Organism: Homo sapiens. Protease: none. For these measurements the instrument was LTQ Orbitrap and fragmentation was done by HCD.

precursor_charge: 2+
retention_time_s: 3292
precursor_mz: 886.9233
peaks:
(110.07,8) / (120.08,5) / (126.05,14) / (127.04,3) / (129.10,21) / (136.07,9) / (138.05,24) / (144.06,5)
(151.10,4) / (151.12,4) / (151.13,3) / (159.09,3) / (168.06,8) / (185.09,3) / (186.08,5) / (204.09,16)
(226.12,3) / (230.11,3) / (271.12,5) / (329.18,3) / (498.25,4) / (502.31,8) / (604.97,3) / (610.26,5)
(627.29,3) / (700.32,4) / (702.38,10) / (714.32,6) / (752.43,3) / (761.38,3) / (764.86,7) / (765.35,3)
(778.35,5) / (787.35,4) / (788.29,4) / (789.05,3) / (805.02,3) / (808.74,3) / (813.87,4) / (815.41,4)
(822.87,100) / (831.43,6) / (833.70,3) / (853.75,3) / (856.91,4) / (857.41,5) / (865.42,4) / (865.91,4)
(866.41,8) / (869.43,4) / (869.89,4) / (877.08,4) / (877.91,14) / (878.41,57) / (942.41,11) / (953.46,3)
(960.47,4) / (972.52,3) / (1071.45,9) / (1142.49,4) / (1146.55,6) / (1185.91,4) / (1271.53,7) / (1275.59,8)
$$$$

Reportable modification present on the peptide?
Yes. To report: cyclisation to pyroglutamate on the N-terminus.

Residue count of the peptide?
The peptide is 14 residues long.

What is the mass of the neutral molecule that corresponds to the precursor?
M = (m/z − 1.00728) × 2 = 1771.832 Da.

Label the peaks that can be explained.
{"129.10": "y1-H2O", "159.09": "imm(W)", "329.18": "y3-NH3", "498.25": "b4", "502.31": "y4", "610.26": "b5-NH3", "627.29": "b5", "702.38": "y6", "714.32": "b11^2", "778.35": "b12^2", "813.87": "b13^2", "831.43": "y7", "877.91": "precursor-H2O^2", "878.41": "precursor-NH3^2", "942.41": "b7", "960.47": "y8", "1071.45": "b8", "1142.49": "b9", "1146.55": "y9", "1271.53": "b10", "1275.59": "y10"}

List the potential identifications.
[Gln->pyro-Glu]-QVMREWEEAERQAK
Reliability: 99%